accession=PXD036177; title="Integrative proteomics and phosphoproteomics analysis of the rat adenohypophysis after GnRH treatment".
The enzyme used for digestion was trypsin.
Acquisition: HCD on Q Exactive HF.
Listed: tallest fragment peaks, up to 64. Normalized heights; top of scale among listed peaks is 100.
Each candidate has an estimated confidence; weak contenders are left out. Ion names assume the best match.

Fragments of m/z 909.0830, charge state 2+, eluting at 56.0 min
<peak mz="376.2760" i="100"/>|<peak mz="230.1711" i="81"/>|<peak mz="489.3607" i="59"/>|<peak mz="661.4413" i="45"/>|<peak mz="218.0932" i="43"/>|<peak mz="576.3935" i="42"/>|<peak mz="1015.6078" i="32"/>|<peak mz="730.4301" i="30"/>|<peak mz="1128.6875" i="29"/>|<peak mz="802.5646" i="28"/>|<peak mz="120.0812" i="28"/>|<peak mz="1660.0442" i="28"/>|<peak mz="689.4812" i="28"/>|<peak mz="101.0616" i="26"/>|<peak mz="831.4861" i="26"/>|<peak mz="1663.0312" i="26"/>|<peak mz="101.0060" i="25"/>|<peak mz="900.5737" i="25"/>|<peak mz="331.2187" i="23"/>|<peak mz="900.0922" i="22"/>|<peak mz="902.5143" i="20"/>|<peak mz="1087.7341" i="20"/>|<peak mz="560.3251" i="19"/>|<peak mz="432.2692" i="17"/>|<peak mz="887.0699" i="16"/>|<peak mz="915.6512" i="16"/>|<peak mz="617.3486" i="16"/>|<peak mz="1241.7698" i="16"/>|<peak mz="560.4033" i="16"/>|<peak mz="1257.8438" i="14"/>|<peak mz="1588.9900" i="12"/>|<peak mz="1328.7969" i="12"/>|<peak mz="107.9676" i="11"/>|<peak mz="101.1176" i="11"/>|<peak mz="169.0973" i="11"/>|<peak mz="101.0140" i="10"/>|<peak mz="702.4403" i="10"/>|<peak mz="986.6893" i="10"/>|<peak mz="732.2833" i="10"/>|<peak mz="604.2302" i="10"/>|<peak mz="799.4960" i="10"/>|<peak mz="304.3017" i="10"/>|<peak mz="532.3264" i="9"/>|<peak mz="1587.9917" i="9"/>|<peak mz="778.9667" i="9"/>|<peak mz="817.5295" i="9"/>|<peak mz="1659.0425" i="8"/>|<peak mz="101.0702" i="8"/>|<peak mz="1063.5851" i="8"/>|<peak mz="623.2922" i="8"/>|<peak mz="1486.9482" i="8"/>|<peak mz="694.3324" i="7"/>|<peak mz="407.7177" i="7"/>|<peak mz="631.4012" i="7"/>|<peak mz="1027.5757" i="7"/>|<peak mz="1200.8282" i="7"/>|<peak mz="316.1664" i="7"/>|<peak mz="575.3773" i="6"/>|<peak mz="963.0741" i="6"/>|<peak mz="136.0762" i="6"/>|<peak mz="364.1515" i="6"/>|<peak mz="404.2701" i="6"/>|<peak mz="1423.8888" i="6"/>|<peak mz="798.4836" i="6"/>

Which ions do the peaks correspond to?
| m/z | ion |
|---|---|
| 376.2760 | y1 +K[TMT6plex] |
| 489.3607 | y2 +L |
| 576.3935 | y3 +S |
| 689.4812 | y4 +L |
| 802.5646 | y5 +L |
| 915.6512 | y6 +L |
| 986.6893 | y7 +A |
| 1087.7341 | y8 +T |
| 1200.8282 | y9 +L |
| 1257.8438 | y10 +G |
| 1486.9482 | y12 +TQ |
| 331.2187 | b1 +[TMT6plex]-T |
| 432.2692 | b2 +T |
| 560.3251 | b3 +Q |
| 617.3486 | b4 +G |
| 730.4301 | b5 +L |
| 831.4861 | b6 +T |
| 902.5143 | b7 +A |
| 1015.6078 | b8 +L |
| 1128.6875 | b9 +L |
| 1241.7698 | b10 +L |
| 1328.7969 | b11 +S |
| 1423.8888 | b12-H2O |
| 404.2701 | a2 |
| 532.3264 | a3 |
| 702.4403 | a5 |
| 900.5737 | precursor-NH3 2+ |
| 101.0702 | imm Q |
| 230.1711 | whole tag |

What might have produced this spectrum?
[TMT6plex]-TTQGLTALLLSLK[TMT6plex]
Probability: 99%

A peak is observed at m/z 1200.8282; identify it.
m/z: 1200.8282 | Ion: y9 | Description: the last 9 residues (LTALLLSLK), charge 1+

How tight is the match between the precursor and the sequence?
Against the calculated m/z of 909.0792, the error is +4.1 ppm.

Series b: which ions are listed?
b1, b2, b3, b4, b5, b6, b7, b8, b9, b10 and b11.

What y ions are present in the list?
y1, y2, y3, y4, y5, y6, y7, y8, y9, y10 and y12.